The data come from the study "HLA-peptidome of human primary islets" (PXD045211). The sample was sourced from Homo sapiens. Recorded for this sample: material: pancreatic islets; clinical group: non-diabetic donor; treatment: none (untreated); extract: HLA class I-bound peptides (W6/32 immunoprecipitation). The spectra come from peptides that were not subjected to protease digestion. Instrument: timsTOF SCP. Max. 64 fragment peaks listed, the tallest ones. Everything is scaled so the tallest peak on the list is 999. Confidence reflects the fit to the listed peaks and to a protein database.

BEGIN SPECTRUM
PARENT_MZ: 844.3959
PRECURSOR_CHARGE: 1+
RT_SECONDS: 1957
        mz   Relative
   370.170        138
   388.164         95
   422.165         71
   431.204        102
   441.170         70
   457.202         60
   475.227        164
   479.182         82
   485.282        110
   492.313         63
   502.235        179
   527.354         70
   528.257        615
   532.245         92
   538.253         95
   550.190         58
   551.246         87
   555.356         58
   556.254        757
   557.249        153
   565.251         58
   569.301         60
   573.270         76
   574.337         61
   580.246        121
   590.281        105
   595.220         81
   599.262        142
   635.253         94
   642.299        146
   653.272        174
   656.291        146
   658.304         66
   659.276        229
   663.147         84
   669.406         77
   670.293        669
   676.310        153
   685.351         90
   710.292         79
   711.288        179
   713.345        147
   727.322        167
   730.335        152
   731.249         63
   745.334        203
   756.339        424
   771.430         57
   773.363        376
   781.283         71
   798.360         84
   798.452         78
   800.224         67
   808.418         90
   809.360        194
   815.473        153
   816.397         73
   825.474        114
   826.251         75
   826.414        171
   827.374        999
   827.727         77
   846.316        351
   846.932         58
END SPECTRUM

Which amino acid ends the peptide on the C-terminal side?
Valine (V)

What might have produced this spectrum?
APSGGWNGV (very high, 99%)

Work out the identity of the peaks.
475.227 = y4 | 532.245 = y5 | 676.310 = y7 | 773.363 = y8 | 370.170 = b5 | 556.254 = b6 | 670.293 = b7 | 727.322 = b8 | 658.304 = y7-H2O | 659.276 = y7-NH3 | 756.339 = y8-NH3 | 538.253 = b6-H2O | 653.272 = b7-NH3 | 710.292 = b8-NH3 | 528.257 = a6 | 642.299 = a7 | 826.414 = prec-H2O | 827.374 = prec-NH3 | 388.164 = SGGW internal | 599.262 = PSGGWN internal | 557.249 = b6 13C